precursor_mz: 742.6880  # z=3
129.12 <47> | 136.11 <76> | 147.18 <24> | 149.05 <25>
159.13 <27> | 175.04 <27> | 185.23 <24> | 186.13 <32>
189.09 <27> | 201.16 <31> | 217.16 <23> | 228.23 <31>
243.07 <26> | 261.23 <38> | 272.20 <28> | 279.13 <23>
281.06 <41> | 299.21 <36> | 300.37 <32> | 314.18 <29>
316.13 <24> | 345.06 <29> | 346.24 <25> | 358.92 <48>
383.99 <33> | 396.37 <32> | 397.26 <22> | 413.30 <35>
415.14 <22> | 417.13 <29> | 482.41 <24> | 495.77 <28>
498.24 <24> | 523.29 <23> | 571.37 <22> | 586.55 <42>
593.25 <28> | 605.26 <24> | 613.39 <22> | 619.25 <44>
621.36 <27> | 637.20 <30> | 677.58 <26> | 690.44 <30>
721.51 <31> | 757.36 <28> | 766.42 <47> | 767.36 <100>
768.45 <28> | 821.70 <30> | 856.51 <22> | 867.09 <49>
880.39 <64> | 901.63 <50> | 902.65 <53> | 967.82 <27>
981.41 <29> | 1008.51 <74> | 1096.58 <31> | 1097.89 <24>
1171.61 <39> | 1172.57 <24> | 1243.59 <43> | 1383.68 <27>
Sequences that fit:
- INGQILGAAEYDNTFGWDNK [99%]
Calculated mass: 2225.0389 Da
Precursor mass error: +1.5 ppm
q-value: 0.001
Precursor neutral mass: 2225.042 Da
Annotation: 767.36 [b8]; 136.11 [imm(Y)]; 766.42 [y6]; 129.12 [y1-H2O]; 619.25 [y5]; 261.23 [y2]; 413.30 [b4]; 383.99 [y6++]; 1096.58 [y9]; 228.23 [b2]; 981.41 [y8]; 768.45 [b8 iso1]; 159.13 [imm(W)]; 621.36 [y10-H2O++ or b6-H2O]; 147.18 [y1]

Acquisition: The sample material stems from Arabidopsis thaliana. Sample conditions: treatment: CLE45 peptide; material: seedlings; dose: 20 nM; time: 2 h treatment; extract: anti-GFP immunoprecipitate, MAKR5 gel band 60-100 kDa. Digest: trypsin. Which instrument? Orbitrap Fusion. The fragment scans are low resolution (about ±0.5 m/z).